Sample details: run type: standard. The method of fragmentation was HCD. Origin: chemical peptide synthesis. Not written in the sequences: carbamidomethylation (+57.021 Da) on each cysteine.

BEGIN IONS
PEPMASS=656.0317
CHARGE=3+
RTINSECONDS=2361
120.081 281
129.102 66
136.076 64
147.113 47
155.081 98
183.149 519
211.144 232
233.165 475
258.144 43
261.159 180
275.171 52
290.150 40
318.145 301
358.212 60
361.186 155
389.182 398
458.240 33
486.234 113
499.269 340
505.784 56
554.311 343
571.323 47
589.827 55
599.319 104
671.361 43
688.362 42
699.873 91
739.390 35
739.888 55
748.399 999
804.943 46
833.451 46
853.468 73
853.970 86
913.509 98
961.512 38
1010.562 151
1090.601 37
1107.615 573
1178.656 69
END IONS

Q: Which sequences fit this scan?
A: LFPLPGYAPPPKNGIEQK
Confidence: 0.99

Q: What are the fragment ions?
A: 120.081 (immonium F), 129.102 (y1-H2O), 136.076 (immonium Y), 147.113 (y1), 155.081 (int PG), 183.149 (int PL-CO), 211.144 (int PL), 233.165 (a2), 258.144 (y2-NH3), 261.159 (b2), 275.171 (y2), 318.145 (int PGY), 358.212 (b3), 389.182 (int PGYA), 486.234 (int PGYAP), 505.784 (y9++), 554.311 (y10++), 589.827 (y11++), 599.319 (int PLPGYA), 671.361 (y12++), 688.362 (y6), 699.873 (y13++), 739.390 (y14-H2O++), 739.888 (y14-NH3++), 748.399 (y14++), 804.943 (y15++), 853.468 (y16++), 853.970 (y16++ isotope), 913.509 (y8), 1010.562 (y9), 1107.615 (y10), 1178.656 (y11)

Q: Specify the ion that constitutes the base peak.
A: Ion y14++ is the peak at m/z 748.399: the last 14 residues (PGYAPPPKNGIEQK), charge 2+.

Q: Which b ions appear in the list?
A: b2 and b3.

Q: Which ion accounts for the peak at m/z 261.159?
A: m/z 261.159 is labelled b2, which refers to the first 2 residues (LF), charge 1+.